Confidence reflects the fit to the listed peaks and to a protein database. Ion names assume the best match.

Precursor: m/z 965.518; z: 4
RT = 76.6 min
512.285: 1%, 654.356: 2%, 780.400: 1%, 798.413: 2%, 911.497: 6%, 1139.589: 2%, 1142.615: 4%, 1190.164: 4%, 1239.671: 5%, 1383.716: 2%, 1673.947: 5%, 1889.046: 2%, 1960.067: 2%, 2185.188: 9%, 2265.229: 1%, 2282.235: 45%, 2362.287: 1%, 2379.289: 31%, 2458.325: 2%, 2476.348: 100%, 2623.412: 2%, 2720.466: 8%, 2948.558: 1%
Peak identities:
mz,ion
1673.947,y17
1889.046,y19
1960.067,y20
2185.188,y22
2282.235,y23
2379.289,y24
2476.348,y25
2623.412,y26
2720.466,y27
2948.558,y29
512.285,b5
654.356,b7
798.413,b9
911.497,b10
1139.589,b12
1383.716,b14
2265.229,y23-NH3
2362.287,y24-NH3
2458.325,y25-H2O
780.400,b9-H2O
Ranking:
1. LAQQAAASGLPMPFPPPPQANTPLAAPTAQRPASGLPAR	0.90
Mods: none; Molecular formula: C172H276N50O49S; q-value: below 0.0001; Protein: GYF domain-containing protein (SMACR_07280, A0A8S8ZI36); Residues: 1103-1141; Precursor neutral mass: 3858.043 Da

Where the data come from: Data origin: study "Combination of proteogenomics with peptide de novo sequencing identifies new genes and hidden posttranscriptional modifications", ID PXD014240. This one is from Sordaria macrospora. Sample conditions: strain: R19027 (wild type); genotype: wild type; genome: PRJNA391581; material: mycelium; time: 7 days; medium: BMM liquid medium; method: trypsin digestion, pH 8. Peptides were generated by digestion with trypsin.